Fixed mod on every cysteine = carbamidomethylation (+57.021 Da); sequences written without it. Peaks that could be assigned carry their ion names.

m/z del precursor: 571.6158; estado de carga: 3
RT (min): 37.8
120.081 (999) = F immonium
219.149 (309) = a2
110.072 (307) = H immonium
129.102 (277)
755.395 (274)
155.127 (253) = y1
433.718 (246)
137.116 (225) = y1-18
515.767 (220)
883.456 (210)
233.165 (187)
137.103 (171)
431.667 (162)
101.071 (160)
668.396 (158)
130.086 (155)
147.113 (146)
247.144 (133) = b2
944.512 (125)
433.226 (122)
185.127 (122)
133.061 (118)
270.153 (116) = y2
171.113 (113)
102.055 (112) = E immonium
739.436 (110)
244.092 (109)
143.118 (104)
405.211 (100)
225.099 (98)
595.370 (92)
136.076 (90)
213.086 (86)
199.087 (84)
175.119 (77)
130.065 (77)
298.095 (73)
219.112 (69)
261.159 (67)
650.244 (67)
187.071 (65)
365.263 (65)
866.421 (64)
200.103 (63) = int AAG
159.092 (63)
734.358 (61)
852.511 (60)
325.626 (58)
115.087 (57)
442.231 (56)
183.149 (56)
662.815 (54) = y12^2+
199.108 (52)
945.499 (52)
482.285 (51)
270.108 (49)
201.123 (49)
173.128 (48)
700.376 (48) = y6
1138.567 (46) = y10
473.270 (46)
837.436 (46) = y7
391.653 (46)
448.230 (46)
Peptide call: VFAAGEETAHMSLVDK(+8.01) (more likely than not, 80%)

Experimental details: Biological source: Homo sapiens. Sample conditions: strain: HEK293T; material: nuclear extract pull-down; extract: mononucleosome pull-down, in-gel digest; bait: H2AK119ub1 mononucleosome and unmodified H2A mononucleosome mixed. The sample was digested using trypsin. The mass spectrometer used was Q Exactive, with HCD as the fragmentation method.